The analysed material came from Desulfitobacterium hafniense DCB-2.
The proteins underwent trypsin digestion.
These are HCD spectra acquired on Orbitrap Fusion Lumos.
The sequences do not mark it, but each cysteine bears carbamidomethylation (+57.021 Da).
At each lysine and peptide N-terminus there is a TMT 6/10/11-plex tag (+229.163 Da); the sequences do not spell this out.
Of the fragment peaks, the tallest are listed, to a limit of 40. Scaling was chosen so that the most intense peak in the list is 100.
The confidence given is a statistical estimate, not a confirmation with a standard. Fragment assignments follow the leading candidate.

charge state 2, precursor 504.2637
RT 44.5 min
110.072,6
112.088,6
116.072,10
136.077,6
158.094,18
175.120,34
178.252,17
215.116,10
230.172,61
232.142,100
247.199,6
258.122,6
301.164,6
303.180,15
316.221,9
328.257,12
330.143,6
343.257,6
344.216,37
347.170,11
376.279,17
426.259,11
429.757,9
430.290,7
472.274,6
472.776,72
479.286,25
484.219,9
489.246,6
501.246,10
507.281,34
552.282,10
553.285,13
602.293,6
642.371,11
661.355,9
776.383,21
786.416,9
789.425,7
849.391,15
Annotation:
mz,ion
175.120,y1 +R
232.142,y2 +G
347.170,y3 +N[Deamidated]
501.246,y5 +PG
344.216,b1 +N
507.281,b2 +Y
661.355,b4 +PG
776.383,b5 +N[Deamidated]
158.094,y1-17
215.116,y2-17
330.143,y3-17
484.219,y5-17
316.221,a1
479.286,a2
112.088,imm. R-17
136.077,imm. Y
230.172,tag ion
Ranking: {"NYPGN[Deamidated]GR": "secure"}
Share of listed intensity explained: 59% | Bond coverage: 5 of 6 | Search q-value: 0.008